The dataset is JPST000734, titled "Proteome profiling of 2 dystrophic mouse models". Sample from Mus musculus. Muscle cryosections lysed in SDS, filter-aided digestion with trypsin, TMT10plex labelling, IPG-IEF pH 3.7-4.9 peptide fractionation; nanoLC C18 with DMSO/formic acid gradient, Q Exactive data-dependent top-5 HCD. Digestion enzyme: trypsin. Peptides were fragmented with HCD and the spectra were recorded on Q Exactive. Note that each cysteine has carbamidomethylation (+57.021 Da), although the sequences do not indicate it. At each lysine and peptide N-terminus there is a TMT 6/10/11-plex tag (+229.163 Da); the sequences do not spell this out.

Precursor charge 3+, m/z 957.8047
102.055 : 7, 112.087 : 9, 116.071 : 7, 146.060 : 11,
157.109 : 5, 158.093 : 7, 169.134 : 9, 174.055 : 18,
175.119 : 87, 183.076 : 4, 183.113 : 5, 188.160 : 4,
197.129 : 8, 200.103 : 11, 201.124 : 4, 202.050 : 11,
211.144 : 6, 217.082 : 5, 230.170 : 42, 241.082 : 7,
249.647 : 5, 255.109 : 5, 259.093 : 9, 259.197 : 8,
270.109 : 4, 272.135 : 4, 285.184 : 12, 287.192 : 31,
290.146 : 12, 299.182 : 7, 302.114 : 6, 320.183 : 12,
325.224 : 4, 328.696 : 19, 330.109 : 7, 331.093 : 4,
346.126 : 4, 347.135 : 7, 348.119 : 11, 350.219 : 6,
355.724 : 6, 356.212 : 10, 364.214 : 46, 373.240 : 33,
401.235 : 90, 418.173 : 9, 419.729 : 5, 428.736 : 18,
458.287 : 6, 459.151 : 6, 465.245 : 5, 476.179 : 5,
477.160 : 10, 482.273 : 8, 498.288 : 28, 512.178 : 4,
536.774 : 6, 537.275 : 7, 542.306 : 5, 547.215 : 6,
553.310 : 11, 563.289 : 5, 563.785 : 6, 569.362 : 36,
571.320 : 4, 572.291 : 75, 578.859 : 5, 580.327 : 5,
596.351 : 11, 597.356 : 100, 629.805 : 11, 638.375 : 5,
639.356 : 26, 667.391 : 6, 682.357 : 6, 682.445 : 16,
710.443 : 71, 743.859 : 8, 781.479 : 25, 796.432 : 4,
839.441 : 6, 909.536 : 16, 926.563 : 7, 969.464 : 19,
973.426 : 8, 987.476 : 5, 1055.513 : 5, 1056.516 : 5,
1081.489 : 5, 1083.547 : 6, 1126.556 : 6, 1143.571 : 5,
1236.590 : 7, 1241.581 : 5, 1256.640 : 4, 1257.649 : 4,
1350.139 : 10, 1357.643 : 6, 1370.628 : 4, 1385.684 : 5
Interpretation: GNPVIAQW(diox)EEVEDASEEAPLRDR
Confidence: fairly confident
Modified residues: dioxidation on W8
Calculated monoisotopic mass: 2870.3885 Da
Precursor mass error: +1.3 ppm
Explained intensity: 80%
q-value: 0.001
Taxon: Mus musculus
Precursor neutral mass: 2870.392 Da
Order not shown by the fragments: W8-E9, V11-E12, S15-E16, P19-R21
What each peak is: 175.119 [y1] | 290.146 [y2] | 328.696 [y5++] | 364.214 [y6++] | 428.736 [y7++] | 536.774 [y9++] | 1143.571 [y10] | 572.291 [y10++] | 629.805 [y11++] | 743.859 [y13++] | 1081.489 [y18++] | 287.192 [b1] | 401.235 [b2] | 498.288 [b3] | 597.356 [b4] | 710.443 [b5] | 781.479 [b6] | 909.536 [b7] | 1256.640 [b9] | 1385.684 [b10] | 157.109 [y1-H2O] | 158.093 [y1-NH3] | 272.135 [y2-H2O] | 542.306 [y4-NH3] | 638.375 [y5-H2O] | 639.356 [y5-NH3] | 320.183 [y5-NH3++] | 839.441 [y7-NH3] | 419.729 [y7-H2O++] | 1055.513 [y9-NH3] | 1126.556 [y10-NH3] | 563.289 [y10-H2O++] | 1241.581 [y11-NH3] | 1370.628 [y12-NH3] | 973.426 [y16-NH3++] | 580.327 [b4-NH3] | 259.197 [a1] | 373.240 [a2] | 569.362 [a4] | 682.445 [a5] | 169.134 [int PV-CO] | 197.129 [int PV] | 200.103 [int AQ] | 211.144 [int PL] | 217.082 [int SE] | 241.082 [int EE-H2O] | 259.093 [int EE] | 330.109 [int W(diox)E-H2O] | 346.126 [int SEE] | 347.135 [int QW(diox)] | 348.119 [int W(diox)E] | 418.173 [int AQW(diox)] | 459.151 [int W(diox)EE-H2O] | 476.179 [int QW(diox)E] | 477.160 [int W(diox)EE] | 482.273 [int PLRD] | 547.215 [int AQW(diox)E] | 102.055 [imm. E] | 112.087 [imm. R-NH3] | 230.170 [tag ion] | 537.275 [y9++ iso1] | 1056.516 [y9-NH3 iso1] | 1257.649 [b9 iso1]